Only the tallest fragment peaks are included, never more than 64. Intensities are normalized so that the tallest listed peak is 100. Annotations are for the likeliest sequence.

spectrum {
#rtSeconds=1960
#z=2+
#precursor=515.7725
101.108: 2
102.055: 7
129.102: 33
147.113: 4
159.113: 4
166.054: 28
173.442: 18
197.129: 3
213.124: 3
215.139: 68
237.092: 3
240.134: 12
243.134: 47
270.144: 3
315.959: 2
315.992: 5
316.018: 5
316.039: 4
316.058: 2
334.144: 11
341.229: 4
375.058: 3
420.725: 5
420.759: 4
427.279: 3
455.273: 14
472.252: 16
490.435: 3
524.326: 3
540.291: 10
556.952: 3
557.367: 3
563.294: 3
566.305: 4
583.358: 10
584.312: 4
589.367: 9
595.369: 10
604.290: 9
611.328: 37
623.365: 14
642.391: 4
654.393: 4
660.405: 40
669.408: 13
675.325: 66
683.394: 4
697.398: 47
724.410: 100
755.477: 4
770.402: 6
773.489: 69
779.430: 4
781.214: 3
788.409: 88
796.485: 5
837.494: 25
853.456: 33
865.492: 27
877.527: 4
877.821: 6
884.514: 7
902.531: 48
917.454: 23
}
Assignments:
724.410  y(7)-CH4SO
788.409  y(7)
215.139  a(2)
675.325  y(6)
697.398  b(6)
243.134  b(2)
611.328  y(6)-CH4SO
853.456  y(8)-CH4SO
166.054  y(1)
865.492  b(8)
837.494  a(8)
917.454  y(8)
455.273  int LARN
669.408  a(6)
334.144  y(3)
583.358  b(5)
540.291  y(5)-CH4SO
604.290  y(5)
102.055  immonium E
341.229  int LAR
270.144  y(3)-CH4SO
237.092  y(2)
Likeliest peptide: LELARNPAM(+15.99) [0.50]; alternatively LEIARNPAM(+15.99) [0.50]
These differ only by I and L, which have the same mass.
Likely interfering peptide: KELATVRTI [z=2] - y(5) 589.367, y(6) 660.405, y(7) 773.489, y(8) 902.531

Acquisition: The biological material was derived from Homo sapiens. Protease digestion: not performed. Run on Orbitrap Fusion.